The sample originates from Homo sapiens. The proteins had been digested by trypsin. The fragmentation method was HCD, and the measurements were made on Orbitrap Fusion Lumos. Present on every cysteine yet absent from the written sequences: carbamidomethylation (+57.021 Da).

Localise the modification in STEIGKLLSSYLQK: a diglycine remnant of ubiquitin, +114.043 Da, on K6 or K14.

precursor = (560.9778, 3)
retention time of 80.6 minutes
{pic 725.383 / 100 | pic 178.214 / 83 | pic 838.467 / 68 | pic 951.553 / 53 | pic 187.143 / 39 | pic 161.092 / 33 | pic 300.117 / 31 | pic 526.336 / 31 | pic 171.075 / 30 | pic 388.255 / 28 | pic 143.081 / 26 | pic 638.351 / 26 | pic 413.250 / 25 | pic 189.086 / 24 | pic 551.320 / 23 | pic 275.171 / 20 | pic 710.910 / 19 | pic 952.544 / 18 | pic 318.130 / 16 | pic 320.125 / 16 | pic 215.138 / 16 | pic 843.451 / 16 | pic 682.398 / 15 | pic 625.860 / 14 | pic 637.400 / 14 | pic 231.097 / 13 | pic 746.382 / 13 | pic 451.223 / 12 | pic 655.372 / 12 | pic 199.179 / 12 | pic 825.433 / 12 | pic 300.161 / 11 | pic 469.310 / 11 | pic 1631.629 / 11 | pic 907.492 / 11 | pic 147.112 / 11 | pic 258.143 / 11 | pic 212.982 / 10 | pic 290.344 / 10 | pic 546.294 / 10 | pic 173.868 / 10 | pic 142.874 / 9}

Modified at K6: STEIGK(gg)LLSSYLQK. Putting the modification on K6 matches y6+ at 725.383, y7+ at 838.467 and y8+ at 951.553; putting it on K14 does not.

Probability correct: 0.99
Peak labels: y6+ at 725.383, y7+ at 838.467, y8+ at 951.553, a2+ at 161.092, b3-H2O+ at 300.117, IGK(gg)L internal at 526.336, b2-H2O+ at 171.075, y3+ at 388.255, y5+ at 638.351, IGK(gg) internal at 413.250, b2+ at 189.086, y4+ at 551.320, y2+ at 275.171, b3+ at 318.130, b7+ at 843.451, y11++ at 682.398, y10++ at 625.860, TE internal at 231.097, b7-H2O+ at 825.433, K(gg)LL internal at 469.310, y1+ at 147.112, y2-NH3+ at 258.143